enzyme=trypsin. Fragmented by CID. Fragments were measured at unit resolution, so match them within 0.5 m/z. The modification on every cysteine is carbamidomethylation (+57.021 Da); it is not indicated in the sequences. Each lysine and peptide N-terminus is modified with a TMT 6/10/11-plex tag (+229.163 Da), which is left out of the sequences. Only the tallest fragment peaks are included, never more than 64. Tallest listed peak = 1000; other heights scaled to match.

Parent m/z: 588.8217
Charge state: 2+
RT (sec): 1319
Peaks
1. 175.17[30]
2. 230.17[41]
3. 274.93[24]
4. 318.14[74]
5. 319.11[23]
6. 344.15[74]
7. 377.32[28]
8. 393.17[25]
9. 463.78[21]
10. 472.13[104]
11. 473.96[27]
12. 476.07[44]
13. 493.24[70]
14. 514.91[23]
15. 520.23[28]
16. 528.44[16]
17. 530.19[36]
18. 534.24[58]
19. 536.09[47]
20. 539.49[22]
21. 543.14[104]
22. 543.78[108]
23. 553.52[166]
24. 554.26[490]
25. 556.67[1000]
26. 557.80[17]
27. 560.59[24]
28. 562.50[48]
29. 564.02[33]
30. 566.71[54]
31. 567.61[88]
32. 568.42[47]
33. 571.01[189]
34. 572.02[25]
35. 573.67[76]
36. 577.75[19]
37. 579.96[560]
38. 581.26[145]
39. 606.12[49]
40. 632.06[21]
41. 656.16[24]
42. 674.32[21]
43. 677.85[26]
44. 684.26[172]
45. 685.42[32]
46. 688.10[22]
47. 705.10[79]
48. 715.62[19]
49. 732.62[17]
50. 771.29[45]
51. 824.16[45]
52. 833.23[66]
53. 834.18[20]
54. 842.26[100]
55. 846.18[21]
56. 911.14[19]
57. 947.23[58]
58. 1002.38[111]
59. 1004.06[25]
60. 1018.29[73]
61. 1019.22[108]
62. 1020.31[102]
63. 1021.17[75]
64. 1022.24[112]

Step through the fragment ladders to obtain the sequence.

Precursor record: m/z 588.8217 | charge 2+ | neutral mass 1175.629 Da.

y series read C-terminus first; origin at water plus a proton (19.018):
y1 175.17: +156.15 = R
y(n) 606.12: +430.95 = a gap, left open
y(n) 705.10: +98.98 = V
y(n) 833.23: +128.13 = Q
Last y ion to whole peptide (MH+): 343.41 = N with the terminal +229.16

b series, read from the N-terminus, starting from a proton (1.007):
b1 344.15: +343.14 = N with the terminal +229.16
b2 472.13: +127.98 = Q
b3 571.01: +98.88 = V
b4 684.26: +113.25 = L/I
b5 771.29: +87.03 = S
b6 842.26: +70.97 = A
b7 1002.38: +160.12 = C(+57.02)
Delta (MH+ - H2O - last b): 156.25 = R

For the matched peptide, NQVISACR, the calculated mass is 1175.628 Da. These steps cannot tell L from I.

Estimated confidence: 99%
Fragment annotation:
parent-H2O^2: 579.96
b3-NH3: 554.26
b3: 571.01
b4: 684.26
b7: 1002.38
b2: 472.13
a3: 543.14
b6: 842.26
y6: 705.10
b1: 344.15
y7: 833.23
y5: 606.12
b5: 771.29
y4-NH3: 476.07
b4+i: 685.42
y1: 175.17
b3+i: 572.02
y6-NH3: 688.10
y7+i: 834.18